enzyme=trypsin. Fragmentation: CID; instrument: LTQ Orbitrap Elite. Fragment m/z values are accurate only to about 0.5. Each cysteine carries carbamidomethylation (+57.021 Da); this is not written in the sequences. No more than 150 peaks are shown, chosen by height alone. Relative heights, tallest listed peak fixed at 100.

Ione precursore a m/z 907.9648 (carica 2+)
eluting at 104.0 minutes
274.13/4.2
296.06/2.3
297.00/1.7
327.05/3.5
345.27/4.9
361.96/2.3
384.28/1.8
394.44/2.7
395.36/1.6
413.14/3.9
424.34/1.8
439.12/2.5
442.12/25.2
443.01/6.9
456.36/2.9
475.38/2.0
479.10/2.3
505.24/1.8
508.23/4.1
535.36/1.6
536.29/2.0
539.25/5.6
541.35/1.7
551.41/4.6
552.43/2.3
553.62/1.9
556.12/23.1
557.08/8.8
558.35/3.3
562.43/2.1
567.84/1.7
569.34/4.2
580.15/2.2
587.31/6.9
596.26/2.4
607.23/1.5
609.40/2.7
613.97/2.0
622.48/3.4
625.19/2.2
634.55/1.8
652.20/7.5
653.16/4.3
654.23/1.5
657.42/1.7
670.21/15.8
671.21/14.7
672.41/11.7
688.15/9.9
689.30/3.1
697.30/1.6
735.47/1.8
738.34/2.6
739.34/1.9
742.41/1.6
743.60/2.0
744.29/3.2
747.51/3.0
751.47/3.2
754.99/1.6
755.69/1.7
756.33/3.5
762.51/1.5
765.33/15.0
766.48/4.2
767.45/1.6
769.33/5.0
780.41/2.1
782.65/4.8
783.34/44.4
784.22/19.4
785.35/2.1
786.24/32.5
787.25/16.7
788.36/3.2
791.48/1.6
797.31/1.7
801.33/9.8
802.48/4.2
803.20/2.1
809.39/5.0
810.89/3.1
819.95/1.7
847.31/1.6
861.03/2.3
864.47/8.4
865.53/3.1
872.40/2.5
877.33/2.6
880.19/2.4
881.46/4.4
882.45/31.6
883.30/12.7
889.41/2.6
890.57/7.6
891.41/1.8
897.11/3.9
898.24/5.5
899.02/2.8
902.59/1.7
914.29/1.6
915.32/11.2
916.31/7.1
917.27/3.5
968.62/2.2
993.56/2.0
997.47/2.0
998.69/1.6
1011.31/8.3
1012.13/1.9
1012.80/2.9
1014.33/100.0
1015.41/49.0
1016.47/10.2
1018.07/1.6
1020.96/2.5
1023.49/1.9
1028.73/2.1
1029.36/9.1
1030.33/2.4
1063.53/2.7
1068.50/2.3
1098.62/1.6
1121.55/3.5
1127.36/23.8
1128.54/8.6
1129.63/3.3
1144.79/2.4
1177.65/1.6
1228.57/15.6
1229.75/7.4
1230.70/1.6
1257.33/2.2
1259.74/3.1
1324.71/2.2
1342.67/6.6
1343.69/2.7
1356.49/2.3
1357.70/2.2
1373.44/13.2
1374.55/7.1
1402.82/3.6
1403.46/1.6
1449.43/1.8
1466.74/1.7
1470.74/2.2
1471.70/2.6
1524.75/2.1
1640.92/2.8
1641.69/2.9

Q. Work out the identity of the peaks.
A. 274.13 (y2 +VR), 442.12 (y4 +PA), 556.12 (y5 +N), 671.21 (y6 +D), 786.24 (y7 +D), 915.32 (y8 +E), 1014.33 (y9 +V), 1127.36 (y10 +I), 1228.57 (y11 +T), 688.15 (b7), 801.33 (b8 +I), 1029.36 (b10 +VE), 1373.44 (b13 +DDN), 898.24 (y8-NH3), 670.21 (b7-H2O), 783.34 (b8-H2O), 882.45 (b9-H2O), 1011.31 (b10-H2O), 1356.49 (b13-NH3), 872.40 (a9), 443.01 (y4 isotope), 557.08 (y5 isotope), 689.30 (b7 isotope), 784.22 (b8-H2O isotope), 787.25 (y7 isotope), 802.48 (b8 isotope), 883.30 (b9-H2O isotope), 916.31 (y8 isotope), 1012.13 (b10-H2O isotope), 1015.41 (y9 isotope), 1030.33 (b10 isotope), 1128.54 (y10 isotope), 1229.75 (y11 isotope), 1374.55 (b13 isotope)

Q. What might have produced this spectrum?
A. GSTVELTIVEDDNPAVR
Probability correct: 99%

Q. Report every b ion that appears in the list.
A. b7, b8, b10 and b13.